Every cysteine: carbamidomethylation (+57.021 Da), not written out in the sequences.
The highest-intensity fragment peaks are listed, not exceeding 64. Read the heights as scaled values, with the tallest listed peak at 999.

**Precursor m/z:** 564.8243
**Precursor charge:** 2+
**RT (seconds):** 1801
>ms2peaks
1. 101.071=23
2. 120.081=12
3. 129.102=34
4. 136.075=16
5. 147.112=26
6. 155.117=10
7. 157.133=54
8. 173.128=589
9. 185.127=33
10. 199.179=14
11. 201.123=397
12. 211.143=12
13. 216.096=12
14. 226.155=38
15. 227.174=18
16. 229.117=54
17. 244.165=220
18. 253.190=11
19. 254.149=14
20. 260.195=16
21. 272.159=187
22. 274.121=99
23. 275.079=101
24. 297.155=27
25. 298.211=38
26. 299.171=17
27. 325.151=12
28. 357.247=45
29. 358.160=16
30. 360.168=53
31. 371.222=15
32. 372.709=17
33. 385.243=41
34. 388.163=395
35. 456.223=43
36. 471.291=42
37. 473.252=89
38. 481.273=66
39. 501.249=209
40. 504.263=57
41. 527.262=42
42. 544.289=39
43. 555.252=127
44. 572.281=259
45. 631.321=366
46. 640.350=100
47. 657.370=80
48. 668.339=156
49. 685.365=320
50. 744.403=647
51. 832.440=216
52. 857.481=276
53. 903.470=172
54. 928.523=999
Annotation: 147.112 [y1] | 244.165 [y2] | 357.247 [y3] | 471.291 [y4] | 631.321 [y5] | 744.403 [y6] | 372.709 [y6²⁺] | 857.481 [y7] | 928.523 [y8] | 201.123 [b2] | 272.159 [b3] | 385.243 [b4] | 129.102 [y1-H2O] | 226.155 [y2-H2O] | 254.149 [b3-H2O] | 640.350 [b6-H2O] | 173.128 [a2] | 157.133 [internal AI-CO] | 185.127 [internal AI] | 199.179 [internal IL-CO] | 211.143 [internal IP] | 227.174 [internal IL] | 274.121 [internal LC] | 275.079 [internal CN] | 298.211 [internal AIL] | 388.163 [internal LCN] | 501.249 [internal ILCN]
Candidates:
#1 TVAILCNIPK (very high)
Mass error: -2.8 ppm
Share of listed intensity explained: 72%
Bonds covered: 8 of 9
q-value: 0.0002
Order not shown by the fragments: T1-V2

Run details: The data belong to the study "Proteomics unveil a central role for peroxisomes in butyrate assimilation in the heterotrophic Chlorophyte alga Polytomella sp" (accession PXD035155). Sample organism: Polytomella sp. SAG 198.80. The study asks which metabolic pathways let the non-photosynthetic green alga Polytomella sp. assimilate butyrate, a volatile fatty acid found in dark fermentation effluents. Cells were grown on acetate or butyrate at 1 gC/L, sampled in exponential phase and compared by label-free quantitative proteomics, with three biological replicates per carbon source. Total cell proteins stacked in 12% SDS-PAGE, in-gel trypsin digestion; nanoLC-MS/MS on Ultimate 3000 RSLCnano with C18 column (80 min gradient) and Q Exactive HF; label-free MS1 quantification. Experimental condition: strain: SAG 198.80; material: cells; medium: HBP medium with butyrate (1 gC/L); time: exponential growth phase. The digesting enzyme was trypsin. The instrument in this experiment was Q Exactive HF.